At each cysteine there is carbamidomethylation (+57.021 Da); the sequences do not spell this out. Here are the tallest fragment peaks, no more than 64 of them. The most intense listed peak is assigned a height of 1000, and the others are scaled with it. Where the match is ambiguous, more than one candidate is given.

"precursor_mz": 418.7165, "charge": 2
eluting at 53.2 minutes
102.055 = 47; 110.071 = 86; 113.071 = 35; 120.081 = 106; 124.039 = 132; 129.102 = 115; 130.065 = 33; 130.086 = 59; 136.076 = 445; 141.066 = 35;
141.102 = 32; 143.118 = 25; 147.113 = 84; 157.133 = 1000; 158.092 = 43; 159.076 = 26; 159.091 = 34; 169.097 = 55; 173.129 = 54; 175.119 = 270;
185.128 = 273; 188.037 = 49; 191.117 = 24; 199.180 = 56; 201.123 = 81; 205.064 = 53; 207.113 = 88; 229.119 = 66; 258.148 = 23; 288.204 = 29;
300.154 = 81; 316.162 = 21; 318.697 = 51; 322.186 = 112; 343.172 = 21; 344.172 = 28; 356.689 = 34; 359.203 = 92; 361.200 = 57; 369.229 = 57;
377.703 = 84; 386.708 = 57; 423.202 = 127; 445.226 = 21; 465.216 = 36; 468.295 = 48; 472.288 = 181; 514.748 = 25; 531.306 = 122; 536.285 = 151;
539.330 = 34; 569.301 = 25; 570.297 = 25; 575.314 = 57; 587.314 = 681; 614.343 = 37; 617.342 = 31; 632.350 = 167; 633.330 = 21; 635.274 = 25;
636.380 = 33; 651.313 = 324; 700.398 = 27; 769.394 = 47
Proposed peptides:
1. ALNTDFR 0.65
Precursor neutral mass: 835.418 Da
What each peak is: 175.119 is y1 | 322.186 is y2 | 185.128 is b2 | 158.092 is y1-NH3 | 635.274 is y5-NH3 | 157.133 is a2 | 120.081 is immonium F

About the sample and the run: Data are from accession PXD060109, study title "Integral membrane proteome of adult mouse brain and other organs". The sample material stems from Mus musculus. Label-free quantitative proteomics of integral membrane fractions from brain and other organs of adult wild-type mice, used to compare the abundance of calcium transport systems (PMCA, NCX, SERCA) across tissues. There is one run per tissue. The sample: genotype: wild type; material: kidney; extract: integral membrane fraction (carbonate-extracted); time: adult. Protein cleavage by trypsin.